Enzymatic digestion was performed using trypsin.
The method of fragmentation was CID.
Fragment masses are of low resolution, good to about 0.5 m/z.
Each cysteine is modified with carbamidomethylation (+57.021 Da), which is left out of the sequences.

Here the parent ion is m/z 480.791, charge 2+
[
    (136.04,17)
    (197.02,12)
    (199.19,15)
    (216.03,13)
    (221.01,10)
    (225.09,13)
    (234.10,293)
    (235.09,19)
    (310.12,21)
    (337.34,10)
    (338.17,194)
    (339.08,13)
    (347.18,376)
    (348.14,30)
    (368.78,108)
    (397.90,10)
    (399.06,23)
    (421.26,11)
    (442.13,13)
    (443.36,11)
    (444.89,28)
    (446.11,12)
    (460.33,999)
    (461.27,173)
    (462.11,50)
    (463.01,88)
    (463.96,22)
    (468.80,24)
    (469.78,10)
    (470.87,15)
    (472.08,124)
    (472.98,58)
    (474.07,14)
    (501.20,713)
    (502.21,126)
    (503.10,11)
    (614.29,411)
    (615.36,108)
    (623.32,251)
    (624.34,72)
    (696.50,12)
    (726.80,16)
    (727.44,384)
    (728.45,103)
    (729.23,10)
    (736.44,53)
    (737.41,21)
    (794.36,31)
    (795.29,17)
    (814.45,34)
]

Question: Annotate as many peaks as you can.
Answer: y4 460.33, b4 501.20, b5 614.29, b6 727.44, y3 347.18, y2 234.10, y5 623.32, b3 338.17, y4 isotope 461.27, b4 isotope 502.21, precursor-H2O^2+ 472.08, b5 isotope 615.36, y6^2+ 368.78, b6 isotope 728.45, y5 isotope 624.34, y6 736.44, b7 814.45, a3 310.12, y6 isotope 737.41

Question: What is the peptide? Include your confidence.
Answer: (pyro)-QILYLISK
ID confidence: 0.99
Also possible: n/a

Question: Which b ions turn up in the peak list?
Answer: b3, b4, b5, b6 and b7.

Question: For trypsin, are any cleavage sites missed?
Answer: The peptide contains none.

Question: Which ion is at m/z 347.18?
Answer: The m/z 347.18 peak is y3, meaning the last 3 residues (ISK), charge 1+.

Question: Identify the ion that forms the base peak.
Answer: m/z 460.33 is y4: the last 4 residues (LISK), charge 1+.